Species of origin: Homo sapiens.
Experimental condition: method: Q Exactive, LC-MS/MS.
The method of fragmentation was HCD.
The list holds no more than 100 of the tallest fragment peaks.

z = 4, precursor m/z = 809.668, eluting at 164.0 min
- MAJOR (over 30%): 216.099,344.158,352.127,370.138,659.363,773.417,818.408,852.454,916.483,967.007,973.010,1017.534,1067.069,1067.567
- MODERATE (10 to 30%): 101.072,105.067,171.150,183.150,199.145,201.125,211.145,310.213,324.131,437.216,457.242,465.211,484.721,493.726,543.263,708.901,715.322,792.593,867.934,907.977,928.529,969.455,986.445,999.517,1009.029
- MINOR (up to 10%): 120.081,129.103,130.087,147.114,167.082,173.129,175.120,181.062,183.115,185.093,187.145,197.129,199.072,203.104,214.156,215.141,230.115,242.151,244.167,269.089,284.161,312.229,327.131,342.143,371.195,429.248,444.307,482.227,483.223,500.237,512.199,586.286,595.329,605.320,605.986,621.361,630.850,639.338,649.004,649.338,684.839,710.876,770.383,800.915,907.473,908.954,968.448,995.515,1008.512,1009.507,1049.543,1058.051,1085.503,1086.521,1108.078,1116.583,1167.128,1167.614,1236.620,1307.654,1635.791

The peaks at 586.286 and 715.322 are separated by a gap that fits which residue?
The residue mass of glutamate (E) is 129.043, which matches the gap of 129.036.

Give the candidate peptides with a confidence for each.
SQQIEESTTVVTTQSAEVGAAETTLTELRR
Probability correct: 99%

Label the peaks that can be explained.
mz,ion
101.072,imm(Q)
171.150,int VV-CO
173.129,int TV-CO
175.120,y1
183.115,int TV-H2O
185.093,int TT-H2O
187.145,int TL-CO
197.129,int TL-H2O
199.072,b2-NH3
199.145,int VV
201.125,int TV
203.104,int TT
214.156,int QI-CO
215.141,int TL
216.099,b2
230.115,int TQ
242.151,int QI
327.131,b3-NH3
344.158,b3
371.195,int QIE
429.248,a4
444.307,y3
457.242,b4
500.237,int QIEE
586.286,b5
595.329,y10++
630.850,y11++
659.363,y12++
708.901,y13++
715.322,b6
773.417,y14++
852.454,y16++
907.473,y17-H2O++
907.977,y17-NH3++
916.483,y17++
967.007,y18++
986.445,b9-H2O
1009.029,y19-NH3++
1017.534,y19++
1058.051,y20-H2O++
1067.069,y20++
1067.567,y20++ iso1
1108.078,y21-NH3++
1167.128,y22++

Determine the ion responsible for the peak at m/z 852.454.
m/z: 852.454 | Ion: y16++ | Description: the last 16 residues (SAEVGAAETTLTELRR), charge 2+

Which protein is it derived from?
Keratin, type I cytoskeletal 18 (KRT18, P05783), residues 272 to 301.